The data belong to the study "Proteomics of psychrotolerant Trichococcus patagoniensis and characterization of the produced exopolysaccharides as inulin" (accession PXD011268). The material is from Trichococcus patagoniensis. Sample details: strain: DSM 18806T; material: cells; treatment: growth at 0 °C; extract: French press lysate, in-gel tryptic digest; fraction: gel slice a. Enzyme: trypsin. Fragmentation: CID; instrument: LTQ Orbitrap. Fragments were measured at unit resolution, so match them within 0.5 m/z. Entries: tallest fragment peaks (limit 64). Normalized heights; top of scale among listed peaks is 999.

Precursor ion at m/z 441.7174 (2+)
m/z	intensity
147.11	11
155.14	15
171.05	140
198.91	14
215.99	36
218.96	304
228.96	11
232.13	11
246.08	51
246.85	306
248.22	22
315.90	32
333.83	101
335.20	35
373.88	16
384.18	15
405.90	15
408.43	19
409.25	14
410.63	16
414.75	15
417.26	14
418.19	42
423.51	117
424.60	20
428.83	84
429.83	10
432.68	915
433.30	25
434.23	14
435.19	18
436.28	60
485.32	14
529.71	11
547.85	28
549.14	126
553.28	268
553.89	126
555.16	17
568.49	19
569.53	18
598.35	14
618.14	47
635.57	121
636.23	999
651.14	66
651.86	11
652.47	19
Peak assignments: 218.96 = a2, 246.85 = b2, 248.22 = y2, 315.90 = b3-H2O, 333.83 = b3, 335.20 = y3, 418.19 = y4-H2O, 432.68 = precursor-H2O++, 436.28 = y4, 549.14 = y5, 636.23 = y6
Best hit: DMSITSTK
Reliability: 0.99
Runners-up: none close
Mods: none
Molecular formula: C35H63N9O15S
Theoretical neutral mass: 881.4164 Da
Explained intensity: 67%
Bond coverage: 5 of 7
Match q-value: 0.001
From protein: Pyruvate carboxylase (C8U37_10548, A0A2T5IMW3)
Protein's organism: Trichococcus patagoniensis
Measured neutral mass: 881.420 Da
Order not fixed by the main ion series: D1-M2, T7-K8